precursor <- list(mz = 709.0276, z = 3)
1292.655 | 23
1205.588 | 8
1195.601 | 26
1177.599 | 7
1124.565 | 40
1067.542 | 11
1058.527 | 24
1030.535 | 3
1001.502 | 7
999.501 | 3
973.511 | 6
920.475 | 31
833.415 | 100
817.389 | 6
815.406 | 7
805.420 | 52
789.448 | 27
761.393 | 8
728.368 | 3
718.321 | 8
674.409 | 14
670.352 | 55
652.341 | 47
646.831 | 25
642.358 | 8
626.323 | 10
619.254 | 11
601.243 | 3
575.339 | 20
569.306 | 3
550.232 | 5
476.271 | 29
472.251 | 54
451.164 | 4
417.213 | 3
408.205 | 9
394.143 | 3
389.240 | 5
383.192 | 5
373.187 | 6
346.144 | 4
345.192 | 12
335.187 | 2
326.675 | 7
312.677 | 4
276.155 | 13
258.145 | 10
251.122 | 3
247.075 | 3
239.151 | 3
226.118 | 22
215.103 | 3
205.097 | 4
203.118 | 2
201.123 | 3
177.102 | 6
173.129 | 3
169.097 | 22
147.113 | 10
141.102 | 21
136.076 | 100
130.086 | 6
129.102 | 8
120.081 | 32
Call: VRTDPTYPAGFMDVVSIEK (prob. 99%)
Monoisotopic mass: 2124.0561 Da; Mass error: +2.3 ppm; Share of listed intensity explained: 90%; Bonds covered: 14 of 18; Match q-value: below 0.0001; Source protein: 40S ribosomal protein S4 (LOC113495374, A0A7E5VNH5); Species: Trichoplusia ni; Neutral mass: 2124.061 Da
Matched peaks:
147.113: y(1)
276.155: y(2)
389.240: y(3)
476.271: y(4)
575.339: y(5)
674.409: y(6)
920.475: y(8)
1067.542: y(9)
1124.565: y(10)
1195.601: y(11)
1292.655: y(12)
646.831: y(12)++
728.368: y(13)++
472.251: b(4)
569.306: b(5)
670.352: b(6)
833.415: b(7)
417.213: b(7)++
1001.502: b(9)
1058.527: b(10)
1205.588: b(11)
129.102: y(1)-H2O
130.086: y(1)-NH3
258.145: y(2)-H2O
1177.599: y(11)-H2O
239.151: b(2)-NH3
120.081: b(2)-NH3++
652.341: b(6)-H2O
326.675: b(6)-H2O++
815.406: b(7)-H2O
408.205: b(7)-H2O++
642.358: a(6)
805.420: a(7)
973.511: a(9)
1030.535: a(10)
141.102: internal PA-CO
169.097: internal PA
173.129: internal SI-CO
177.102: internal GF-CO
201.123: internal SI
205.097: internal GF
215.103: internal DV
226.118: internal PAG
247.075: internal MD
346.144: internal MDV
373.187: internal PAGF
394.143: internal FMD
451.164: internal GFMD
619.254: internal PAGFMD
136.076: immonium Y

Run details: The sample is from Trichoplusia ni. Recorded for this sample: strain: High Five cells; material: purified recombinant human UBR4/KCMF1/CALM1 complex with copurified insect proteins; extract: HisTrap affinity and size-exclusion purification. Digestion enzyme: trypsin. Mass spectrometer Orbitrap Exploris 480, fragmentation HCD.